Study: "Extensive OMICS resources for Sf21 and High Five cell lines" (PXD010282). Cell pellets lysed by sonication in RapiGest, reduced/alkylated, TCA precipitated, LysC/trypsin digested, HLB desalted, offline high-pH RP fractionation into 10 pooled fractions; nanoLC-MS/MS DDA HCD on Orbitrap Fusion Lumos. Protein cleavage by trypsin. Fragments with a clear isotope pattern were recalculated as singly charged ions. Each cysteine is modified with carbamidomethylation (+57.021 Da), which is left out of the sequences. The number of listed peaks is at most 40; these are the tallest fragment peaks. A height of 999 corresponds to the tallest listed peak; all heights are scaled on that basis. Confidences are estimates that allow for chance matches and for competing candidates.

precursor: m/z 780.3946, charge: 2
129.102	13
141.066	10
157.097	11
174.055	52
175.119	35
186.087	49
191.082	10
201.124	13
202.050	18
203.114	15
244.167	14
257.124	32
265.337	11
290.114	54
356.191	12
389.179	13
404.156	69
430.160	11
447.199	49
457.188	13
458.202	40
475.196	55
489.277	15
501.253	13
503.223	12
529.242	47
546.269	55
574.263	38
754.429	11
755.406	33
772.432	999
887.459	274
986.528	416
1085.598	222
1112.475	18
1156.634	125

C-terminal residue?
Arginine (R).

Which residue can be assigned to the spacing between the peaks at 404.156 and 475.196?
Spacing 71.040 -> alanine (A), residue mass 71.037.

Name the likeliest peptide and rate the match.
GGAW[+31.9898]AVVDPSVNSLR
Estimated probability: 90%

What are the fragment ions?
- 772.432: y7
- 986.528: y9
- 887.459: y8
- 1085.598: y10
- 1156.634: y11
- 404.156: b4
- 546.269: a6
- 475.196: b5
- 290.114: internal-AW[+31.9898]
- 447.199: a5
- 186.087: b3
- 574.263: b6
- 175.119: y1
- 755.406: y7-NH3
- 489.277: y4
- 457.188: b5-H2O
- 201.124: internal-SL
- 754.429: y7-H2O

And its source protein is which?
Acetyl-CoA carboxylase isoform X1 (LOC113498903, A0A7E5W2N9, Trichoplusia ni), residues 2125 to 2139.

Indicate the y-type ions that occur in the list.
y1, y4, y7, y8, y9, y10 and y11.